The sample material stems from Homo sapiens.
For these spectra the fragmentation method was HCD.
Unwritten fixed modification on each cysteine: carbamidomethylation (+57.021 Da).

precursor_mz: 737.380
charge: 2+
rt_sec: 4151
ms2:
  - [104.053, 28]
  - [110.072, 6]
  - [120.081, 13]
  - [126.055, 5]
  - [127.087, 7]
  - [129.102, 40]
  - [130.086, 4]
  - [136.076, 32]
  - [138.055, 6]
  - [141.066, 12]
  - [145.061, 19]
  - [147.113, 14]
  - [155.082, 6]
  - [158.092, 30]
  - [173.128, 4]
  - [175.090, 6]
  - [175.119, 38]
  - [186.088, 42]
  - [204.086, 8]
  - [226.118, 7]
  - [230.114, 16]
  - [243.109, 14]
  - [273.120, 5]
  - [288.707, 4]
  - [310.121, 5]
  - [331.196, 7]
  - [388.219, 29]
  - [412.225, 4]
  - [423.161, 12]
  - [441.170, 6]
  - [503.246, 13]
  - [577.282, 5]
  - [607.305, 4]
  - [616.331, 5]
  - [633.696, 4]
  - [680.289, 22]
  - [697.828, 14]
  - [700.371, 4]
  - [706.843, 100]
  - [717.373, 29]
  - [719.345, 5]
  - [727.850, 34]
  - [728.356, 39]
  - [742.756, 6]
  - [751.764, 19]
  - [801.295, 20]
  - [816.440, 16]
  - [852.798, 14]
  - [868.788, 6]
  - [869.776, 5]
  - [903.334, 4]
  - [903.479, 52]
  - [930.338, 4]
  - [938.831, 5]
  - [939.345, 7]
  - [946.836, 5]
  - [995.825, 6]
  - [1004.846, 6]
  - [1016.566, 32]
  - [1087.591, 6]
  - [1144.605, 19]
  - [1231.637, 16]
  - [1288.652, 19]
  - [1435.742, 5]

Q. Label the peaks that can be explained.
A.
* 147.113 = y1 +K
* 331.196 = y3 +PS
* 388.219 = y4 +G
* 503.246 = y5 +D
* 616.331 = y6 +I
* 717.373 = y7 +T
* 816.440 = y8 +V
* 903.479 = y9 +S
* 1016.566 = y10 +L
* 1087.591 = y11 +A
* 1144.605 = y12 +G
* 1231.637 = y13 +S
* 1288.652 = y14 +G
* 186.088 = b2 +NA
* 243.109 = b3 +G
* 129.102 = y1-H2O
* 130.086 = y1-NH3
* 441.170 = b6-NH3
* 158.092 = a2
* 273.120 = int AGSG

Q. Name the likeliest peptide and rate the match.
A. NAGSGALSVTIDGPSK (confidence 99%)

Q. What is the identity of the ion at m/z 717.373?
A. m/z 717.373 is due to y7, that is, the last 7 residues (TIDGPSK), charge 1+.

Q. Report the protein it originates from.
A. Filamin-C (FLNC, Q14315), residues 2532 to 2547.

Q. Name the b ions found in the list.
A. b2 and b3.